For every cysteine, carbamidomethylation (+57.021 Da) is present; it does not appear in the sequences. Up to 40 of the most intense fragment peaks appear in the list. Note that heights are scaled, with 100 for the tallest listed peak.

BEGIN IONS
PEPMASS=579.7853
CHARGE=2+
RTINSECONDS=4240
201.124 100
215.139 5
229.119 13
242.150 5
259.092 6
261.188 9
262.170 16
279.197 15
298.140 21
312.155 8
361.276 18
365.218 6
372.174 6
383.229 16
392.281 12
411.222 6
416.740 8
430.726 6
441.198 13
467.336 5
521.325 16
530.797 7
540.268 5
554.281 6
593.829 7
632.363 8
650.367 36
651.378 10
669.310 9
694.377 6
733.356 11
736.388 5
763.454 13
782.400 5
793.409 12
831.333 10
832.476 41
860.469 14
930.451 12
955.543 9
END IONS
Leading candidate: DLS(ph)LEEIQK(+4) [near certain]
Modifications: phosphorylation on S3 and a SILAC label on K9
Elemental formula: C46H76[2H]4N11O21P
Calculated mass: 1157.5519 Da
Error: +3.6 ppm
Bond coverage: 6 of 8
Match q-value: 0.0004
Fragment assignments: 201.124 is a2+; 832.476 is y7-H3PO4+; 650.367 is y5+; 298.140 is b3-H3PO4+; 521.325 is y4+; 262.170 is y2-NH3+; 279.197 is y2+; 763.454 is y6+; 229.119 is b2+; 930.451 is y7+; 392.281 is y3+; 261.188 is y2-H2O+; 669.310 is b6-H3PO4+; 632.363 is y5-H2O+; 416.740 is y7-H3PO4++; 530.797 is parent-H3PO4++; 259.092 is int EE; 411.222 is b4-H3PO4+; 242.150 is int IQ; 782.400 is b7-H3PO4+; 540.268 is b5-H3PO4+

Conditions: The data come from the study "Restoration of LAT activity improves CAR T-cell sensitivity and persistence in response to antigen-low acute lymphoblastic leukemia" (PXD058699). The material is from Homo sapiens. Protein digestion was performed with trypsin. Recorded with HCD fragmentation (instrument: Q Exactive HF-X).